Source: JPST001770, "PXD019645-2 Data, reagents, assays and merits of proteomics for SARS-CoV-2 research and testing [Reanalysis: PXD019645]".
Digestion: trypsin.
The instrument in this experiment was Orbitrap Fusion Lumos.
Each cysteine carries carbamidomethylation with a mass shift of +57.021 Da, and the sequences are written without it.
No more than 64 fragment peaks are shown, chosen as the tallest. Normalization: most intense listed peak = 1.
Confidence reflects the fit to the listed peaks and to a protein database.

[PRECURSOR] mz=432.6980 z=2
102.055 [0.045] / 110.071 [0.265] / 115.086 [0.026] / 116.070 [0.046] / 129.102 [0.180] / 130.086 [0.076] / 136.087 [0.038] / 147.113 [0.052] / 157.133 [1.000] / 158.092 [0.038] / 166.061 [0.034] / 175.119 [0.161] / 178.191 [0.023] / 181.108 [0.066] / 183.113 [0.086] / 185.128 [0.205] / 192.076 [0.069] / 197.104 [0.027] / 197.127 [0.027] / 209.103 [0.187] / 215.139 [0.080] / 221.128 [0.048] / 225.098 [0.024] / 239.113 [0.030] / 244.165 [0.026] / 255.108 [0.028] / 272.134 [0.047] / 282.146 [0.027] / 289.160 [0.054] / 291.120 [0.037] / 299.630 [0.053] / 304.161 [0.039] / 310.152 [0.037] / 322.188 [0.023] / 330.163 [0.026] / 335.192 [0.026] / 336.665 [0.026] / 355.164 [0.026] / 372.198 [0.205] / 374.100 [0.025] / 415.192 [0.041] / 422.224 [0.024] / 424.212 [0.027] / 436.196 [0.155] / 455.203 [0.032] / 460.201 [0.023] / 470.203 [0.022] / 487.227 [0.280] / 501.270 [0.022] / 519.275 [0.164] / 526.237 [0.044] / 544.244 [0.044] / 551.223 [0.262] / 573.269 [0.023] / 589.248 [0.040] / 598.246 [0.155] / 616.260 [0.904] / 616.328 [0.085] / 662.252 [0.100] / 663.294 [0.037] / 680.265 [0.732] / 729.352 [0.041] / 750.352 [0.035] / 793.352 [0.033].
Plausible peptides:
1. ALEDM(ox)NR - very high
PTMs: oxidation on M5
Formula: C33H57N11O14S
Calculated mass: 863.3807 Da
Matched intensity: 49%
Bond coverage: 6 of 6
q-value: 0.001
Precursor neutral mass: 863.381 Da
Stretches of unproven order: none
Ion assignments:
102.055 [0.045] "Imm-E" / 110.071 [0.265] "unknown" / 115.086 [0.026] "unknown" / 116.070 [0.046] "unknown" / 129.102 [0.180] "unknown" / 130.086 [0.076] "unknown" / 136.087 [0.038] "unknown" / 147.113 [0.052] "unknown" / 157.133 [1.000] "a2" / 158.092 [0.038] "y1-17" / 166.061 [0.034] "unknown" / 175.119 [0.161] "y1" / 178.191 [0.023] "unknown" / 181.108 [0.066] "unknown" / 183.113 [0.086] "unknown" / 185.128 [0.205] "b2" / 192.076 [0.069] "unknown" / 197.104 [0.027] "unknown" / 197.127 [0.027] "unknown" / 209.103 [0.187] "unknown" / 215.139 [0.080] "unknown" / 221.128 [0.048] "unknown" / 225.098 [0.024] "unknown" / 239.113 [0.030] "unknown" / 244.165 [0.026] "unknown" / 255.108 [0.028] "unknown" / 272.134 [0.047] "y2-17" / 282.146 [0.027] "unknown" / 289.160 [0.054] "y2" / 291.120 [0.037] "unknown" / 299.630 [0.053] "unknown" / 304.161 [0.039] "unknown" / 310.152 [0.037] "unknown" / 322.188 [0.023] "unknown" / 330.163 [0.026] "unknown" / 335.192 [0.026] "unknown" / 336.665 [0.026] "unknown" / 355.164 [0.026] "unknown" / 372.198 [0.205] "y3-64" / 374.100 [0.025] "unknown" / 415.192 [0.041] "unknown" / 422.224 [0.024] "unknown" / 424.212 [0.027] "unknown" / 436.196 [0.155] "y3" / 455.203 [0.032] "unknown" / 460.201 [0.023] "unknown" / 470.203 [0.022] "unknown" / 487.227 [0.280] "y4-64" / 501.270 [0.022] "unknown" / 519.275 [0.164] "unknown" / 526.237 [0.044] "unknown" / 544.244 [0.044] "unknown" / 551.223 [0.262] "y4" / 573.269 [0.023] "unknown" / 589.248 [0.040] "unknown" / 598.246 [0.155] "unknown" / 616.260 [0.904] "unknown" / 616.328 [0.085] "unknown" / 662.252 [0.100] "y5-18" / 663.294 [0.037] "unknown" / 680.265 [0.732] "y5" / 729.352 [0.041] "y6-64" / 750.352 [0.035] "unknown" / 793.352 [0.033] "y6".